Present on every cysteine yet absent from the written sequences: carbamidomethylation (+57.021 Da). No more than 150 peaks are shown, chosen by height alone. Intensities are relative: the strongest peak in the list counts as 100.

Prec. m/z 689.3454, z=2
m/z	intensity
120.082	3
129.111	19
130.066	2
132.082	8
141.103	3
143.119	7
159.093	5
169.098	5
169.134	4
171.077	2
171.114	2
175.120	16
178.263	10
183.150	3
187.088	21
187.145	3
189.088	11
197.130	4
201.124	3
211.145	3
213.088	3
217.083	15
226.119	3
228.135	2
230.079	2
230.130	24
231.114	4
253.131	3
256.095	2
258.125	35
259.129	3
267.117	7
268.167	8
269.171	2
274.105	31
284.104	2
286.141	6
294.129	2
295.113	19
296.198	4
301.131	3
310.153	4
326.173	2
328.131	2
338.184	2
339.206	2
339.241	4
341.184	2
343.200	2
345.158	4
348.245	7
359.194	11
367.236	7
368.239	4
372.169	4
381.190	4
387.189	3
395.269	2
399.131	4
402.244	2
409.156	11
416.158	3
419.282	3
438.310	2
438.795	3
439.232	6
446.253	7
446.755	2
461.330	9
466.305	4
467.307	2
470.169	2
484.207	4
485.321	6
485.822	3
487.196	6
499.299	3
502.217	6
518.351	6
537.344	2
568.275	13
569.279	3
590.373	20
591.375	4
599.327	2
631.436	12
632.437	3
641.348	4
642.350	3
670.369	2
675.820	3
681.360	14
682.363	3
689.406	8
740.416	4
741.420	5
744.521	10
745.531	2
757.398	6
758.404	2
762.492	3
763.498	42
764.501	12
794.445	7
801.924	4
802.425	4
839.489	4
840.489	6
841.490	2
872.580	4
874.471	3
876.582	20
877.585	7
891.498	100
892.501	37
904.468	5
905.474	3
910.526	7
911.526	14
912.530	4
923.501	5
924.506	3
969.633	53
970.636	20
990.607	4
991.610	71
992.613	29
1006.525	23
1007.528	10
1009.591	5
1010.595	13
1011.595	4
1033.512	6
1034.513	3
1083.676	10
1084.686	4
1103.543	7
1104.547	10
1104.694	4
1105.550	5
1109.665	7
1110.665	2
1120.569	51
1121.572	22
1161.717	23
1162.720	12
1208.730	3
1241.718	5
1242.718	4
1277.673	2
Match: AWNDPIIETYR (prob. 99%)
Theoretical neutral mass: 1376.6725 Da; Precursor mass error: +2.7 ppm; Taxon: Rhizobium etli; Cleavage: one end was not made by the enzyme; Order not shown by the fragments: A1-W2
Fragment annotation: y7 = 891.50; y9 = 1120.57; y7 M+1 = 892.50; b2 = 258.13; a2 = 230.13; y8 = 1006.53; y9 M+1 = 1121.57; y1 = 175.12; y5 = 681.36; y4 = 568.28; y8 M+1 = 1007.53; y7++ = 446.25; y6 = 794.45; y9-NH3 = 1103.54; y3 = 439.23; b4 = 487.20; Imm-W = 159.09; b3 = 372.17; b2 M+1 = 259.13; y5 M+1 = 682.36; y7-NH3 = 874.47; int(WND) = 416.16; y4 M+1 = 569.28; y2 = 338.18; y5++ = 341.18; b4-NH3 = 470.17; y7++ M+1 = 446.76; int(DPI) = 326.17

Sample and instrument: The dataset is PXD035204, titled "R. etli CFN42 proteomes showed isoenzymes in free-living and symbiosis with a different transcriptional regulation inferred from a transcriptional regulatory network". Material from Rhizobium etli CFN 42 was analysed. Sample conditions: strain: CFN42; material: bacteroids from root nodules; setting: symbiosis with Phaseolus vulgaris; time: 18 days post-inoculation. Digested with trypsin. Mass spectrometer: LTQ. Fragmentation method: HCD.